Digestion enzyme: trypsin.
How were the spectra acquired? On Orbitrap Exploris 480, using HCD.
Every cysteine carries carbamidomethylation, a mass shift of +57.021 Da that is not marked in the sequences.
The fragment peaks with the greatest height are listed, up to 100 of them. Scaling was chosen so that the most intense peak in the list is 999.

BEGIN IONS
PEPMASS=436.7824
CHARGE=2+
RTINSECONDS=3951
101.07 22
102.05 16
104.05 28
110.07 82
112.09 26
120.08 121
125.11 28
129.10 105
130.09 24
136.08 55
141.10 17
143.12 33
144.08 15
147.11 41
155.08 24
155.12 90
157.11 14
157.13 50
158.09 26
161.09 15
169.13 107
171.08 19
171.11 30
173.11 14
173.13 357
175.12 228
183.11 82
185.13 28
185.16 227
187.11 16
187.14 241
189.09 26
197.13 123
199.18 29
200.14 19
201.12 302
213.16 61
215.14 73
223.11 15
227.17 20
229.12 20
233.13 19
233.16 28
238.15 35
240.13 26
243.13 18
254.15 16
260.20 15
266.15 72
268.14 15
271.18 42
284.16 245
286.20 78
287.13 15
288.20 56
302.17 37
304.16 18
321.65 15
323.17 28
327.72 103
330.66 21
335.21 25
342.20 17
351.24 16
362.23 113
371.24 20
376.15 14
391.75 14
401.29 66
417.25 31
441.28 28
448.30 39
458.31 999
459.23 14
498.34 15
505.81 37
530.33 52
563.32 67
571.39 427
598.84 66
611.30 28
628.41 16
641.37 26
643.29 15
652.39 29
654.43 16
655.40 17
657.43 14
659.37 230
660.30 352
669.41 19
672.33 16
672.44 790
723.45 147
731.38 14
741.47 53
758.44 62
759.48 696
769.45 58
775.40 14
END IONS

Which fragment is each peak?
- immonium R-NH3, 112.09
- IG-CO internal, 143.12
- y1-H2O, 157.11
- y1-NH3, 158.09
- ST-CO internal, 161.09
- ST-H2O internal, 171.08
- IG internal, 171.11
- a2, 173.13
- y1, 175.12
- b2-H2O, 183.11
- TI-CO internal, 187.14
- ST internal, 189.09
- TI-H2O internal, 197.13
- LL-CO internal, 199.18
- b2, 201.12
- TI internal, 215.14
- LL internal, 227.17
- y2-NH3, 271.18
- b3-H2O, 284.16
- y5(2+), 286.20
- y2, 288.20
- b3, 302.17
- y6-H2O(2+), 327.72
- y7-H2O(2+), 371.24
- y3, 401.29
- y4-NH3, 441.28
- y4, 458.31
- y5, 571.39
- y6-H2O, 654.43
- y6, 672.44
- y7-H2O, 741.47

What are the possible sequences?
* LSTIGLLR (prob. 0.99)

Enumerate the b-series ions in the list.
b2 and b3.

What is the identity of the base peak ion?
m/z 458.31 represents y4, namely the last 4 residues (GLLR), charge 1+.